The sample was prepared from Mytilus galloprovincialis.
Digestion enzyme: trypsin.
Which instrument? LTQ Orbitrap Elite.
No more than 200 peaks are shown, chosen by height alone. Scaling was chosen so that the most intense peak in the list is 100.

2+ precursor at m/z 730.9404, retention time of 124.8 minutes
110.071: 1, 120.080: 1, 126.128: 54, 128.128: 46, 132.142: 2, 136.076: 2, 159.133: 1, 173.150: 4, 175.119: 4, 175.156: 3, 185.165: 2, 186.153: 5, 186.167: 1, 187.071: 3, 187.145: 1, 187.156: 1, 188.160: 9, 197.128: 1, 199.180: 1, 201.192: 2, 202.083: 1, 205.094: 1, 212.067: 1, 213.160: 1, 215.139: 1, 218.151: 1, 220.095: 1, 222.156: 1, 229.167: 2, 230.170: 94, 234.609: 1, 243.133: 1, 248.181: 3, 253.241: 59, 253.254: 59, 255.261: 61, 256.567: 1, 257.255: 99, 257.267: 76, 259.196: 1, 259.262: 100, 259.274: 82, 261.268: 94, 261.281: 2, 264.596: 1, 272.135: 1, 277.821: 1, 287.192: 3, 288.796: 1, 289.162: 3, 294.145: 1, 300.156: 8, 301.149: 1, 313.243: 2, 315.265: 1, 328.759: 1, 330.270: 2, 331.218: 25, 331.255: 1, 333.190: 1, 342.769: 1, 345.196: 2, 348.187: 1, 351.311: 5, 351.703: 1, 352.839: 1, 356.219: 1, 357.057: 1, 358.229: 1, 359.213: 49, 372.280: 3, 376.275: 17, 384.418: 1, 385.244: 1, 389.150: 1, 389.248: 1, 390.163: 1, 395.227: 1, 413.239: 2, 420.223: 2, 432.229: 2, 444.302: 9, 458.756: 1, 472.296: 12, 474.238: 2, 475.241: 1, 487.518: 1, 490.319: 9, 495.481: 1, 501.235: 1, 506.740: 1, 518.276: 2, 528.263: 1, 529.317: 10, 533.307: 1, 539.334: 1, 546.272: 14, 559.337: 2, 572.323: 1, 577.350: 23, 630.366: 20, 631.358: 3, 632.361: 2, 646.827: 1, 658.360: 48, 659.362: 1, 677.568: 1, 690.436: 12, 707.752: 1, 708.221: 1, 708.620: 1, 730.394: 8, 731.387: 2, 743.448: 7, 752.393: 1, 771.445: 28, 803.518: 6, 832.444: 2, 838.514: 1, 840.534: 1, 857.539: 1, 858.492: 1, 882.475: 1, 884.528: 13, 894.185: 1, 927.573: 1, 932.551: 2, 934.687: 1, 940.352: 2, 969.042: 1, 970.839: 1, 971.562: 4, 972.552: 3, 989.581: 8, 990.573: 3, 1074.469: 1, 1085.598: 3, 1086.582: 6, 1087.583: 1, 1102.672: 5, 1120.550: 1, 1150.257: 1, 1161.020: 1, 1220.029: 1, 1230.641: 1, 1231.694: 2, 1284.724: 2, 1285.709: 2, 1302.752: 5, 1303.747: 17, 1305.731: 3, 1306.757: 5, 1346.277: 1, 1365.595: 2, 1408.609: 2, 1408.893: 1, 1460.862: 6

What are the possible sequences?
[TMT6plex]-EIGELLSNK[TMT6plex]
Estimated probability: 99%

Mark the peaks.
376.275 = y1, 490.319 = y2, 577.350 = y3, 690.436 = y4, 803.518 = y5, 989.581 = y7, 1102.672 = y8, 359.213 = b1, 472.296 = b2, 529.317 = b3, 658.360 = b4, 771.445 = b5, 884.528 = b6, 971.562 = b7, 1085.598 = b8, 559.337 = y3-H2O, 972.552 = y7-NH3, 331.218 = a1, 444.302 = a2, 630.366 = a4, 743.448 = a5, 1460.862 = precursor, 300.156 = internal-IGE, 356.219 = internal-ELL, 413.239 = internal-IGEL, 230.170 = tag ion, 126.128 = reporter, 128.128 = reporter, 659.362 = b4 M+1